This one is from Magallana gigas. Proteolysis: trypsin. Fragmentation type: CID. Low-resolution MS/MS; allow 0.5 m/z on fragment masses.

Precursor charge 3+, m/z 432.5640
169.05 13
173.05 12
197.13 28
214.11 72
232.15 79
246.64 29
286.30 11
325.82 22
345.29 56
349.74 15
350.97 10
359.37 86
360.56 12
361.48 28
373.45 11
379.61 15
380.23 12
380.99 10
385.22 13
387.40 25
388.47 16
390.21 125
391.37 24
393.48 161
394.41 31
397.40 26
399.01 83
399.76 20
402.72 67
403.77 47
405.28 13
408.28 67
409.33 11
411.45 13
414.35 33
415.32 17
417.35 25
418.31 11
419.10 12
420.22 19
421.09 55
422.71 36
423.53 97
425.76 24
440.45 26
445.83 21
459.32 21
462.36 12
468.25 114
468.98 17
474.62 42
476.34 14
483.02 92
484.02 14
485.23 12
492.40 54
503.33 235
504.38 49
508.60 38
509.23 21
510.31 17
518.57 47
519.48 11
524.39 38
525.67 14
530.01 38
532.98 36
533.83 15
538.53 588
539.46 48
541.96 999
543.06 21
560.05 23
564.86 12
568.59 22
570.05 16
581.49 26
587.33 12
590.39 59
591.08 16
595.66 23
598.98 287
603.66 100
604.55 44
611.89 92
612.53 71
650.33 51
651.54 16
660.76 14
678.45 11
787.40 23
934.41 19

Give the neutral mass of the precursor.
1294.670 Da, i.e. (m/z − 1.00728) × 3.

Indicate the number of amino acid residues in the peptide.
11 residues long.

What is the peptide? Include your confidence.
VNFEKGEFIGR (prob. 0.99)

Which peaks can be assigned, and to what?
232.15	y2
345.29	y3
492.40	y4
468.25	y8(2+)
541.96	y9(2+)
598.98	y10(2+)
402.72	b7(2+)
197.13	b2-NH3

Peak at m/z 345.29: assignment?
m/z 345.29 = y3; the last 3 residues (IGR), charge 1+.